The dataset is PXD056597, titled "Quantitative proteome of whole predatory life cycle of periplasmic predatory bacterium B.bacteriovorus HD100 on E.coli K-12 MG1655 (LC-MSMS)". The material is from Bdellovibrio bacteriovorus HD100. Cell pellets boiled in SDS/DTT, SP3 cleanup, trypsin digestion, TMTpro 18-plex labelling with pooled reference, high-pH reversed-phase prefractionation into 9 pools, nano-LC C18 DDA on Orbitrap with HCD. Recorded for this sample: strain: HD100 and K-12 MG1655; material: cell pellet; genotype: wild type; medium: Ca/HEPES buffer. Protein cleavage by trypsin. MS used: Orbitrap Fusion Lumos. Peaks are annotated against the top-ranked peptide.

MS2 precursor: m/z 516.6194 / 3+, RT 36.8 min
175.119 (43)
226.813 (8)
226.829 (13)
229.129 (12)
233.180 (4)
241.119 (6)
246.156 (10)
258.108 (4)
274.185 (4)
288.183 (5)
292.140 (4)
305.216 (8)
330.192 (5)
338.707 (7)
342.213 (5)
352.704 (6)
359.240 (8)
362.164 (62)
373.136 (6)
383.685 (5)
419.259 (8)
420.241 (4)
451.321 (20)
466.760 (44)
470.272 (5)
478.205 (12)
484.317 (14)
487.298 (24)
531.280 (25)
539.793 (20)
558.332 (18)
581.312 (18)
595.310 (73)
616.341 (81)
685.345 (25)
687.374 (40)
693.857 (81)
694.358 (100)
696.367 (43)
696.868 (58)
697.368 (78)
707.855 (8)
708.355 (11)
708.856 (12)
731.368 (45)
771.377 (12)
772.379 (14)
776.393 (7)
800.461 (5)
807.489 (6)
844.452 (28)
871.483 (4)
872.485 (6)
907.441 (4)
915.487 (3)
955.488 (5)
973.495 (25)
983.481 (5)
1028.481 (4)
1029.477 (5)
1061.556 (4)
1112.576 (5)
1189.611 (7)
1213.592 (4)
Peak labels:
y5 616.341
b7^2 595.310
y6 731.368
b5^2 466.760
y1 175.119
b9^2 687.374
y7 844.452
y8 973.495
b6^2 531.280
y4 487.298
b2-NH3 558.332
y2-NH3 229.129
y2 246.156
b1 419.259
y3 359.240
intact tag 305.216
b7 1189.611
internal-DEQ 373.136
b3^2 352.704
b2^2 288.183
y3-NH3 342.213
y9-NH3 1112.576
y4-NH3 470.272
b4-NH3 800.461
y8-H2O 955.488
b6 1061.556
internal-EQ 258.108
b5-NH3 915.487
Suggested sequence: [TMTpro]-NREIDEQIAR [very strong]
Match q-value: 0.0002
Source protein: Putative lipoprotein (Bd0275, Q6MR26)
Location: 106-115
Species: Bdellovibrio bacteriovorus
Order not shown by the fragments: none